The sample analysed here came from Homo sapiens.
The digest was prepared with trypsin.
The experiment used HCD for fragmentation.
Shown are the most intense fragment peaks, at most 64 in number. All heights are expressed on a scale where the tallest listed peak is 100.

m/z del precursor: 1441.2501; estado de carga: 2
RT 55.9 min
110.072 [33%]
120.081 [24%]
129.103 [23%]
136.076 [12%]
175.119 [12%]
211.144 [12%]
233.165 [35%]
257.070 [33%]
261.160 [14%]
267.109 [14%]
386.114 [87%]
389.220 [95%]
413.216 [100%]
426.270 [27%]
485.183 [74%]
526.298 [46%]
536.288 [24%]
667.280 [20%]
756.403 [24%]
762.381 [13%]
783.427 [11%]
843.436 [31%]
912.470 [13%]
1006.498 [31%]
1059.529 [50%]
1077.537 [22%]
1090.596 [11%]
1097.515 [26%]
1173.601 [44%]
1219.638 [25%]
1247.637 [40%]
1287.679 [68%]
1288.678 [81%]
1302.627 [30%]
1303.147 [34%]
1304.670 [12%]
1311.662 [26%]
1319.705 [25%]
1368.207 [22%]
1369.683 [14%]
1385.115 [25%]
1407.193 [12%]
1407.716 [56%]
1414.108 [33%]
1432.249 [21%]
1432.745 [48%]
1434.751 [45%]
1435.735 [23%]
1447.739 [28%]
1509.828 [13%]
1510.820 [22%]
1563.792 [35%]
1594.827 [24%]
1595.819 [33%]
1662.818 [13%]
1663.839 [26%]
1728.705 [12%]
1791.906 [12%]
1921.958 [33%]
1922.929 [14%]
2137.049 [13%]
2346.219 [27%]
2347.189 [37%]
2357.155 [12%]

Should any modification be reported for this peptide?
No.

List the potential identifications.
1) FIQFPLSKEEVEFPIAYSMVIHEK (prob. 99%)

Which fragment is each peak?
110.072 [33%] [imm H]
120.081 [24%] [imm F]
129.103 [23%] [y1-H2O]
136.076 [12%] [imm Y]
175.119 [12%] [none]
211.144 [12%] [int(PL)]
233.165 [35%] [a2]
257.070 [33%] [none]
261.160 [14%] [b2]
267.109 [14%] [int(HE)]
386.114 [87%] [none]
389.220 [95%] [b3]
413.216 [100%] [y3]
426.270 [27%] [int(PLSK)]
485.183 [74%] [none]
526.298 [46%] [y4]
536.288 [24%] [b4]
667.280 [20%] [none]
756.403 [24%] [y6]
762.381 [13%] [none]
783.427 [11%] [none]
843.436 [31%] [y7]
912.470 [13%] [none]
1006.498 [31%] [y8]
1059.529 [50%] [y9-H2O]
1077.537 [22%] [y9]
1090.596 [11%] [b9]
1097.515 [26%] [none]
1173.601 [44%] [y20^2+]
1219.638 [25%] [b10]
1247.637 [40%] [none]
1287.679 [68%] [y11]
1288.678 [81%] [y11 iso1]
1302.627 [30%] [none]
1303.147 [34%] [none]
1304.670 [12%] [none]
1311.662 [26%] [none]
1319.705 [25%] [none]
1368.207 [22%] [b23^2+]
1369.683 [14%] [none]
1385.115 [25%] [none]
1407.193 [12%] [none]
1407.716 [56%] [none]
1414.108 [33%] [none]
1432.249 [21%] [p-H2O^2+]
1432.745 [48%] [p-NH3^2+]
1434.751 [45%] [y12]
1435.735 [23%] [none]
1447.739 [28%] [b12]
1509.828 [13%] [none]
1510.820 [22%] [none]
1563.792 [35%] [y13]
1594.827 [24%] [b13]
1595.819 [33%] [b13 iso1]
1662.818 [13%] [none]
1663.839 [26%] [none]
1728.705 [12%] [none]
1791.906 [12%] [y15]
1921.958 [33%] [none]
1922.929 [14%] [none]
2137.049 [13%] [none]
2346.219 [27%] [y20]
2347.189 [37%] [none]
2357.155 [12%] [none]

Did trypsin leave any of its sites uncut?
1 skipped, after K8.

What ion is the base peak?
m/z 413.216 is due to y3, that is, the last 3 residues (HEK), charge 1+.

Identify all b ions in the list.
b2, b3, b4, b9, b10, b12, b13 and b23.

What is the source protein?
Beta-1,3-galactosyl-O-glycosyl-glycoprotein beta-1,6-N-acetylglucosaminyltransferase 3 (GCNT3, O95395), residues 119 to 142.